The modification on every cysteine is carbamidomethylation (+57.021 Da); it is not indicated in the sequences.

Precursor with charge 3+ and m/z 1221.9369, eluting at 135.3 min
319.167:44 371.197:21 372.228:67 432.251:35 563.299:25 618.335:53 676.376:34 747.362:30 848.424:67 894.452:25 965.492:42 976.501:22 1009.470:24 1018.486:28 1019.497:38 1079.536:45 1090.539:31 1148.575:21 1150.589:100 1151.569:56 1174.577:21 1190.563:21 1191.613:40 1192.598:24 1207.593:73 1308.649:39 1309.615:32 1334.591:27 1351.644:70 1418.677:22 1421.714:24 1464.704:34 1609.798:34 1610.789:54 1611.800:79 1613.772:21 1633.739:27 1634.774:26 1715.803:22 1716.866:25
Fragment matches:
ion	m/z
y3	319.17
y4	432.25
y5	618.34
y6	747.36
y7	848.42
y8	1019.50
y9	1090.54
y10	1191.61
y11	1351.64
y12	1464.70
y13	1611.80
b6	563.30
b7	676.38
b9	894.45
b10	965.49
b11	1079.54
b12	1150.59
b13	1207.59
b15	1418.68
y10-NH3	1174.58
y11-NH3	1334.59
b13-NH3	1190.56
b21-NH3^2	1018.49
Top candidate: HTGPGILSMANAGPNTNGSQFFICTAK(carb)TEWLDGK (very likely)
Mods: carbamylation on K27; Calculated monoisotopic mass: 3662.7246 Da; Mass error: +17.5 ppm; Backbone bonds with an ion: 19 of 33; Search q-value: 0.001; Protein's organism: Homo sapiens; Neutral mass: 3662.789 Da

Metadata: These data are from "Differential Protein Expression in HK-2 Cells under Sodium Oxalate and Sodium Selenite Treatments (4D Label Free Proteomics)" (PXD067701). Sample origin: Homo sapiens. Sample details: strain: HK-2; material: cells. The protein sample was treated with trypsin for digestion. Mass spectrometer Q Exactive, fragmentation HCD.